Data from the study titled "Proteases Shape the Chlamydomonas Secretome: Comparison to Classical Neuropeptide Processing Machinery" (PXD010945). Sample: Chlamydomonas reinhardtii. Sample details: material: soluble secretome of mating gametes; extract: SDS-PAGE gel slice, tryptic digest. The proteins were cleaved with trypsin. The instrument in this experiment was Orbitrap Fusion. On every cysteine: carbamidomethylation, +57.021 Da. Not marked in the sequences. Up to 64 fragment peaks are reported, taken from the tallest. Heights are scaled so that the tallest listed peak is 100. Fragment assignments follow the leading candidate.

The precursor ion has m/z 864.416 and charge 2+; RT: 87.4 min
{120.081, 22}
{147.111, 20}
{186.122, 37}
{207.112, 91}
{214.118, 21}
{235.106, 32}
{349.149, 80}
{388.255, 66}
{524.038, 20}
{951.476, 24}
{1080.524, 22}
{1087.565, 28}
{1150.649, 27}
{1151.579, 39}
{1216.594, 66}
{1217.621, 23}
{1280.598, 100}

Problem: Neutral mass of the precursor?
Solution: With 1.00728 as the proton mass, (m/z − 1.00728) × 2 = 1726.817 Da.

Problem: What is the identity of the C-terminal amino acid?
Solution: K, that is, lysine.

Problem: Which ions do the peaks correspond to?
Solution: {"y1 +K": 147.111, "y4 +GAL": 388.255, "y9": 951.476, "y10 +E": 1080.524, "y12 +EA": 1280.598, "b2 +SF": 235.106, "b3 +N": 349.149, "y11-CH4SO": 1087.565, "y12-CH4SO": 1216.594, "a2": 207.112, "int. NV-CO": 186.122, "int. NV": 214.118, "imm(F)": 120.081}

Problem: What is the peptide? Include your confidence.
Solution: SFNVEAEDSM[Oxidation]TIGALK
Reliability: 90%

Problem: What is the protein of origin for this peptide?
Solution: Ubiquitin receptor RAD23 (CHLRE_08g366400v5, A0A2K3DGX6), residues 12 to 27.

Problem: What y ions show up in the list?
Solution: y1, y4, y9, y10 and y12.

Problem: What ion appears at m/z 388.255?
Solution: m/z 388.255 is y4: the last 4 residues (GALK), charge 1+.